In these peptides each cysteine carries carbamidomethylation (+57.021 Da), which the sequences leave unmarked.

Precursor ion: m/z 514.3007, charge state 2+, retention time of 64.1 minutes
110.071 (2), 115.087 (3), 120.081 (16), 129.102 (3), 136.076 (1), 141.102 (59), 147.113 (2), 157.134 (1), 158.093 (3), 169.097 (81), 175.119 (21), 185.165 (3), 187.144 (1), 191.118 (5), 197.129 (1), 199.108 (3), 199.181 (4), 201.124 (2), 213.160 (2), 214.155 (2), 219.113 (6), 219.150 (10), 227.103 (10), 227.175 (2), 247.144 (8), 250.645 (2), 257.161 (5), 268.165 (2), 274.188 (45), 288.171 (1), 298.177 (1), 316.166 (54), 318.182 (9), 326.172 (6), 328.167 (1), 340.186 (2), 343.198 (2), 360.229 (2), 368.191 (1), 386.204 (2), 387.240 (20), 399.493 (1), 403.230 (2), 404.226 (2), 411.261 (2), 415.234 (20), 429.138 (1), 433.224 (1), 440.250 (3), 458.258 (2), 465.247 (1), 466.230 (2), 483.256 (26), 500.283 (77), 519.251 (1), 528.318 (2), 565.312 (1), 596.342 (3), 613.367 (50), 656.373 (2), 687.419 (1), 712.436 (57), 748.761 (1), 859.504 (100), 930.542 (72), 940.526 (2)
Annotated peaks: [(175.12, "y(1) +R"), (274.19, "y(2) +V"), (403.23, "y(3) +E"), (500.28, "y(4) +P"), (250.65, "y(4)++"), (613.37, "y(5) +I"), (712.44, "y(6) +V"), (859.50, "y(7) +F"), (930.54, "y(8) +A"), (169.10, "b(2) +PA"), (316.17, "b(3) +F"), (415.23, "b(4) +V"), (528.32, "b(5) +I"), (158.09, "y(1)-NH3"), (257.16, "y(2)-NH3"), (386.20, "y(3)-NH3"), (483.26, "y(4)-NH3"), (596.34, "y(5)-NH3"), (141.10, "a(2)"), (288.17, "a(3)"), (387.24, "a(4)"), (185.17, "internal VI-CO"), (191.12, "internal AF-CO"), (199.11, "internal PE-CO"), (213.16, "internal VI"), (219.11, "internal AF"), (219.15, "internal FV-CO"), (227.10, "internal PE"), (247.14, "internal FV"), (318.18, "internal AFV"), (326.17, "internal PEV"), (340.19, "internal IPE"), (360.23, "internal FVI"), (120.08, "imm F")]
Ranked matches:
1) PAFVIPEVR: secure, 99%
Molecular formula: C49H78N12O12; Calculated monoisotopic mass: 1026.5862 Da; Share of listed intensity explained: 93%; Species: Homo sapiens; Observed mass: 1026.587 Da; Order taken from the database: none

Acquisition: Derived from Homo sapiens. Conditions of this sample: clinical group: histologically normal; time: adult; material: natural killer cells; extract: SDS-PAGE gel protein fractionation; method: gel fractionation, LTQ Orbitrap Elite; fraction: 10. Proteolysis was carried out with trypsin. Note that fragmentation was by HCD.